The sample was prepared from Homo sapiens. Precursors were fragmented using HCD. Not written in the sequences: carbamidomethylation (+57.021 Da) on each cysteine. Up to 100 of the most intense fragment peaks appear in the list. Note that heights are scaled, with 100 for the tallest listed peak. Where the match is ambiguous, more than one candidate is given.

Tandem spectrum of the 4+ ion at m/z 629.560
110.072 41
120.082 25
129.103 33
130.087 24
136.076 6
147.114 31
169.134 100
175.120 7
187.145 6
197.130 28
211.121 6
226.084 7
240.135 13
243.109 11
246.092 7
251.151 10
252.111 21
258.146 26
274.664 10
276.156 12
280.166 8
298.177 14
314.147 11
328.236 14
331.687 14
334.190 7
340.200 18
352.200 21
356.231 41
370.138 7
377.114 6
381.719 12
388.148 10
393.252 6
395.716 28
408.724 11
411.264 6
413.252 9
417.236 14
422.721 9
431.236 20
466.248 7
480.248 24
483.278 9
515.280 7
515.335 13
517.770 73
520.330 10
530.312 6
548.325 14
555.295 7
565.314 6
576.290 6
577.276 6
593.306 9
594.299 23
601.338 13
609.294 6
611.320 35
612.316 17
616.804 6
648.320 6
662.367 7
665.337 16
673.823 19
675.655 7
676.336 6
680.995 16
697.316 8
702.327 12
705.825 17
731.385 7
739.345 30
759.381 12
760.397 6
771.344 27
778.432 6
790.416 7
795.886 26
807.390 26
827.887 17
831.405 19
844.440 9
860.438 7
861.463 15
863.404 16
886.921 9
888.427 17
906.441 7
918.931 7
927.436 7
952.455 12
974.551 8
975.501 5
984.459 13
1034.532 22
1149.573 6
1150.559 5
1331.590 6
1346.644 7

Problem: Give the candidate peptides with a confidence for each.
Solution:
- PVTLHNQALMNM(+15.99)DARPTEGFEK (highly likely)
- PVTLHNQALM(+15.99)NMDARPTEGFEK (less likely)
Same sequence; the site is what is uncertain.

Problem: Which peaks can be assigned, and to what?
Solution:
- imm H, 110.072
- imm F, 120.082
- y1-H2O, 129.103
- y1-NH3, 130.087
- y1, 147.114
- a2, 169.134
- b2, 197.130
- internal NQ, 243.109
- internal MN, 246.092
- internal LH, 251.151
- internal HN, 252.111
- y2-H2O, 258.146
- b5^2+, 274.664
- y2, 276.156
- b3-H2O, 280.166
- b3, 298.177
- internal NQA, 314.147
- b6^2+, 331.687
- internal TLH-H2O, 334.190
- internal TLH, 352.200
- internal NM(+15.99)D, 377.114
- b4-H2O, 393.252
- b7^2+, 395.716
- b4, 411.264
- b8-NH3^2+, 422.721
- b8^2+, 431.236
- y4, 480.248
- y9^2+, 517.770
- a5, 520.330
- b5-H2O, 530.312
- b5, 548.325
- y5, 609.294
- b6, 662.367
- y12-CH4SO^2+, 673.823
- y12-NH3^2+, 697.316
- y18^3+, 702.327
- y12^2+, 705.825
- y13-CH4SO^2+, 739.345
- y13^2+, 771.344
- b7, 790.416
- y14-CH4SO^2+, 795.886
- y7, 807.390
- y14^2+, 827.887
- y15-CH4SO^2+, 831.405
- b8-NH3, 844.440
- b8, 861.463
- y15^2+, 863.404
- y16-NH3^2+, 918.931
- y16^2+, 927.436
- y17-CH4SO^2+, 952.455
- b9, 974.551
- y17^2+, 984.459
- y9, 1034.532
- y10, 1149.573
- y12-CH4SO, 1346.644

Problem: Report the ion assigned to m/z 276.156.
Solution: The peak at m/z 276.156 belongs to y2, i.e. the last 2 residues (EK), charge 1+.